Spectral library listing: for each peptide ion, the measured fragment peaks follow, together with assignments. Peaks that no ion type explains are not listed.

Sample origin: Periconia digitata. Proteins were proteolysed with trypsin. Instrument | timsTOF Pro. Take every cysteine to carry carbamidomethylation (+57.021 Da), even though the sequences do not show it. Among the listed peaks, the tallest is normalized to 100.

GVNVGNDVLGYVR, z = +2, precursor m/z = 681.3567
271.1370	10	b3
274.1870	3	y2
427.2300	3	b5
437.2440	3	y3
494.2670	16	y4
524.2400	3	b6-17
607.3500	25	y5
706.4130	10	y6
738.3350	2	b8-17
755.3650	5	b8
821.4470	12	y7
840.4490	2	a9
851.4270	6	b9-17
868.4390	5	b9
935.4920	13	y8
975.4940	8	y9-17
992.5100	100	y9
1091.5811	19	y10
1205.6230	10	y11
1361.7040	22	precursor
Estimated confidence: near certain, 99%